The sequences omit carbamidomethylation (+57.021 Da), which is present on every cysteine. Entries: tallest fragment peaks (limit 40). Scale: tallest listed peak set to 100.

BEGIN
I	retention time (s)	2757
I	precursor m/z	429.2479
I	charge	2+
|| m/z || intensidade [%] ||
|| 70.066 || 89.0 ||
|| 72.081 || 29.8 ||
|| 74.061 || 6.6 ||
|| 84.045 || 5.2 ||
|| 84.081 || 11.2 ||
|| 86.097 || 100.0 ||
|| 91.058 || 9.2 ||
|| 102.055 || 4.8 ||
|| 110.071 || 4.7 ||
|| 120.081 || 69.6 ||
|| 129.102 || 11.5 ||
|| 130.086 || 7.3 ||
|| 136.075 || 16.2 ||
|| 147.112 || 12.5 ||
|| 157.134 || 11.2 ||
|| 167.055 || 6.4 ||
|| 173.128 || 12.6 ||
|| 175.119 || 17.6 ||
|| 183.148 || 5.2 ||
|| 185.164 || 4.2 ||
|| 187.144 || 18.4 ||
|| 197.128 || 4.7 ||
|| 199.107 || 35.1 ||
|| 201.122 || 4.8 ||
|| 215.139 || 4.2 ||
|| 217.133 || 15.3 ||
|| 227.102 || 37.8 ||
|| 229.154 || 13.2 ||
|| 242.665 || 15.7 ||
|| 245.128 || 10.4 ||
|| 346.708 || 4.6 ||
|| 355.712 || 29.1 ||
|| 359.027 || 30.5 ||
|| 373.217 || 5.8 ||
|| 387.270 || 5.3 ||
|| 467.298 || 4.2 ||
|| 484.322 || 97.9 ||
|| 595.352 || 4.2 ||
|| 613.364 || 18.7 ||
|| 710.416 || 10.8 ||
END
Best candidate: FPEPVIR
Reliability: confident
Mods: none | Theoretical neutral mass: 856.4807 Da | Error: +0.7 ppm | Share of listed intensity explained: 76% | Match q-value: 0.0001 | Precursor neutral mass: 856.481 Da | Residues the ladder does not order: V5-I6
Peaks accounted for:
| m/z | ion |
|---|---|
| 70.07 | Imm-P |
| 72.08 | Imm-V |
| 84.05 | Imm-E-H2O |
| 86.10 | Imm-L/I |
| 102.06 | Imm-E |
| 120.08 | Imm-F |
| 175.12 | y1 |
| 197.13 | internal-PV |
| 199.11 | internal-PE-CO |
| 217.13 | a2 |
| 227.10 | internal-PE |
| 242.67 | y4++ |
| 245.13 | b2 |
| 346.71 | y6-H2O++ |
| 355.71 | y6++ |
| 387.27 | y3 |
| 467.30 | y4-NH3 |
| 484.32 | y4 |
| 595.35 | y5-H2O |
| 613.36 | y5 |
| 710.42 | y6 |

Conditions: Proteins co-extracted from frozen feces (Qiagen AllPrep, APP buffer precipitation); 1 µg run into one SDS gel band, in-gel reduction, alkylation and trypsin digestion; nanoLC-MS/MS with a 120 min gradient on a Q Exactive HF, data-dependent top-10. Conditions of this sample: organism: human gut metagenome; material: feces; clinical group: healthy; extract: protein fraction from sequential DNA/RNA/protein extraction, in-gel tryptic digest. The proteins had been digested by trypsin. Spectra from Q Exactive HF.